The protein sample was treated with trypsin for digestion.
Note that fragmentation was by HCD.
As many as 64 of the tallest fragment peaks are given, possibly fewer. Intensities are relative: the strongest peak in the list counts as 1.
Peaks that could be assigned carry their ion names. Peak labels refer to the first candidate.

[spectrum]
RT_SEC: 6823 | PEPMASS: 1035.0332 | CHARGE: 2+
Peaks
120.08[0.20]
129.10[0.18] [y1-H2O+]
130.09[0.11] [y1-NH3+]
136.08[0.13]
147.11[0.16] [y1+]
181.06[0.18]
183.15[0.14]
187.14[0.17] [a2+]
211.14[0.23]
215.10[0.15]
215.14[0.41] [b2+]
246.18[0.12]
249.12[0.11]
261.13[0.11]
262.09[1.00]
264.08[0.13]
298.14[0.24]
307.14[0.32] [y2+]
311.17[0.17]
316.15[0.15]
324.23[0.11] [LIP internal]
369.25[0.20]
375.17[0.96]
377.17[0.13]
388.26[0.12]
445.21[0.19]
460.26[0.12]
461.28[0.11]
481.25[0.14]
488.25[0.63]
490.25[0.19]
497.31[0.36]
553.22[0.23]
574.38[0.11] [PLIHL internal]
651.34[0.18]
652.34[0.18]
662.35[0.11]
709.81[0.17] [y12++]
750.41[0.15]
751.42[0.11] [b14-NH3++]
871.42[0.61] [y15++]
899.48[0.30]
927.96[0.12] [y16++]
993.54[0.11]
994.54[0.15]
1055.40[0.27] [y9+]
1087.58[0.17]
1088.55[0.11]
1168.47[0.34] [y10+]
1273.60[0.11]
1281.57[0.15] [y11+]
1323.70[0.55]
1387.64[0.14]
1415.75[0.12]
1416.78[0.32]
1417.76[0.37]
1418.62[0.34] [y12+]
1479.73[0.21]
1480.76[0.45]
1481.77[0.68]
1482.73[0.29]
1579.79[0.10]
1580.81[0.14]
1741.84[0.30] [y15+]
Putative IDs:
  TLIPLIHLLSTSDNEDC(+57.02)K (fairly high, 90%)
PTMs: carbamidomethylation on C17; Monoisotopic mass: 2068.0511 Da; Bonds covered: 8 of 17; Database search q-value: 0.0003; Precursor neutral mass: 2068.052 Da